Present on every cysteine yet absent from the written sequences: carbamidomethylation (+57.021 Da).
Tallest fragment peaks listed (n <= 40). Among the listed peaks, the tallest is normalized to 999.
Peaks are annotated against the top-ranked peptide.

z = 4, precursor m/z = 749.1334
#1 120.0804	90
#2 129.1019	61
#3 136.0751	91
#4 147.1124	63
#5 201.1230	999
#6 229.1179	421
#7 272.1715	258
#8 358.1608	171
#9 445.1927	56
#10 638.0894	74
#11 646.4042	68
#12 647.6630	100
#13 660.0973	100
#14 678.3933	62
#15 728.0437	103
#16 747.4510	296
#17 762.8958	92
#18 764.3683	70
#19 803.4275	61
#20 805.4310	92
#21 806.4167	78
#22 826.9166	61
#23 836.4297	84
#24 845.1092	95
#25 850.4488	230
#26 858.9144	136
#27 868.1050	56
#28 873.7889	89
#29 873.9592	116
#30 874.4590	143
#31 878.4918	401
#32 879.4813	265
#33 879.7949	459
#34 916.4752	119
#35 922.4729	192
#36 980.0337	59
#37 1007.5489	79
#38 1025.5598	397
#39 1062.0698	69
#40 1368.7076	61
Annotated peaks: 147.1124 y1; 646.4042 y5; 747.4510 y6; 878.4918 y7; 1025.5598 y8; 805.4310 y13++; 873.9592 y14++; 980.0337 y16++; 850.4488 y21+++; 922.4729 y23+++; 229.1179 b2; 358.1608 b3; 445.1927 b4; 129.1019 y1-H2O; 1007.5489 y8-H2O; 201.1230 a2; 120.0804 imm(F); 136.0751 imm(Y); 874.4590 y14++ iso1
Interpretation: DLESPSDKYLVHNKDNIFMTFRPVK
Match probability: 90%
Modified residues: none
Calculated mass: 2992.5117 Da
Precursor error: -2.4 ppm
Explained intensity: 62%
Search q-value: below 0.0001
Neutral mass: 2992.504 Da
Residues the ladder does not order: D1-L2, P5-Y9, L10-V11, N13-I17, F21-V24

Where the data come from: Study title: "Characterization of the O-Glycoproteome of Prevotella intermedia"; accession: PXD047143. The sample was taken from Prevotella intermedia ATCC 25611 = DSM 20706. The sample: strain: ATCC 25611. Proteins were proteolysed with trypsin. Which instrument? Orbitrap Fusion Lumos.